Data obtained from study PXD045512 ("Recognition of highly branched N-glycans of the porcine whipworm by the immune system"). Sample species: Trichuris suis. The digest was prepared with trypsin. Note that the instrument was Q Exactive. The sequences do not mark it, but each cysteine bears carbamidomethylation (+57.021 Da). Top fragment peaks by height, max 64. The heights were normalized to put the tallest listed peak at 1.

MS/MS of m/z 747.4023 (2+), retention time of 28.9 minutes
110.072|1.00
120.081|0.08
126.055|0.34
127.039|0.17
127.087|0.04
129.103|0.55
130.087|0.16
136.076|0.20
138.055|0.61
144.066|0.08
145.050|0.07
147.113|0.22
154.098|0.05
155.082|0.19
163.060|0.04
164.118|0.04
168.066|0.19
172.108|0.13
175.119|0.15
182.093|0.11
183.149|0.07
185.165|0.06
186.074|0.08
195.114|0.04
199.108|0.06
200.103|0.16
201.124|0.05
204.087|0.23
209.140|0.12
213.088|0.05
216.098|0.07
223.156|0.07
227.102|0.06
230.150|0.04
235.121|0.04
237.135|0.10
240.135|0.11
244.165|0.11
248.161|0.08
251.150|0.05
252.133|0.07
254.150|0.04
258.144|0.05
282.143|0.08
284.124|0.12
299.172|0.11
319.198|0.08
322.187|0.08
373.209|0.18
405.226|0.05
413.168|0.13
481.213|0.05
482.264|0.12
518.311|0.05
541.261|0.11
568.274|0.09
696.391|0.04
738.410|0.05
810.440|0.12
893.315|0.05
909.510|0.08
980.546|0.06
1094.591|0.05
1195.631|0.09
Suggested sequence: QAVTNAVNTLYATK
Est. probability: 99%
Chemical formula: C65H108N18O22
Theoretical neutral mass: 1492.7886 Da
Error: +1.0 ppm
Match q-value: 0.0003
Protein match: Chaperone protein DnaK (M513_03661, A0A085MDM5)
Location: 97-110
Species: Trichuris suis
Observed mass: 1492.790 Da
Order taken from the database: Q1-A2, T9-L10
Fragment ions:
  129.103 y1-H2O
  130.087 y1-NH3
  136.076 Imm-Y
  147.113 y1
  172.108 a2
  182.093 b2-H2O
  200.103 b2
  230.150 y2-H2O
  248.161 y2
  282.143 b3-NH3
  299.172 b3
  319.198 y3
  482.264 y4
  568.274 b6-NH3
  696.391 y6
  738.410 p-H2O++
  810.440 y7
  909.510 y8
  980.546 y9
  1094.591 y10
  1195.631 y11